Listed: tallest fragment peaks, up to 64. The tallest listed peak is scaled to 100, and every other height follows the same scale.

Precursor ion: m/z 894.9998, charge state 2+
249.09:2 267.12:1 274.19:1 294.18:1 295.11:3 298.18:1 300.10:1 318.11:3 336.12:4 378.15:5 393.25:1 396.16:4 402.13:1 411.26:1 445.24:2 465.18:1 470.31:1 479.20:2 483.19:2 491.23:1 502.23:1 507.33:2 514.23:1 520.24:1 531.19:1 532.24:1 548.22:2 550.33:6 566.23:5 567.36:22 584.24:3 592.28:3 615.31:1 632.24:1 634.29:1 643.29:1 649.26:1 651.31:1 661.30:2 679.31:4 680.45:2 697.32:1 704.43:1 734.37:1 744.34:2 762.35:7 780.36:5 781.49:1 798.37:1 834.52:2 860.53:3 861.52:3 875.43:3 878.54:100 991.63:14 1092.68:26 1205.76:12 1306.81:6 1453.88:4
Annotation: y2 274.19, y4 470.31, y5 567.36, y6 680.45, y7 781.49, y8 878.54, y9 991.63, y10 1092.68, y11 1205.76, y12 1306.81, y13 1453.88, b3 336.12, b4 483.19, b5 584.24, b6 697.32, b7 798.37, y5-NH3 550.33, y8-H2O 860.53, y8-NH3 861.52, b3-H2O 318.11, b4-H2O 465.18, b5-CH4SO 520.24, b5-H2O 566.23, b6-H2O 679.31, b7-CH4SO 734.37, b7-H2O 780.36, TM(+15.99) internal 249.09, M(+15.99)F-CO internal 267.12, PPV internal 294.18, M(+15.99)F internal 295.11, TM(+15.99)F-H2O internal 378.15, PPVV internal 393.25, TM(+15.99)F internal 396.16
Match: STM(+15.99)FTLTIPTLPPVVR
Assignment confidence: 99%
Alternative assignments: none found
Elemental formula: C82H137N19O23S
Theoretical neutral mass: 1787.9855 Da
Mass error: -0.3 ppm
Backbone bonds with an ion: 11 of 15
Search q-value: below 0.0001
Source protein: Altered inheritance of mitochondria protein 24, mitochondrial (CTHT_0050020, G0SBE8)
Species: Chaetomium thermophilum
Precursor neutral mass: 1787.985 Da
Order not fixed by the main ion series: S1-M3, P13-V14, V15-R16

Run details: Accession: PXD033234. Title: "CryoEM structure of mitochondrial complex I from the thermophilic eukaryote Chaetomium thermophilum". organism=Thermochaetoides thermophila. Enzymatic digestion was performed using trypsin. Fragmentation by HCD; spectra measured on Orbitrap Fusion Lumos.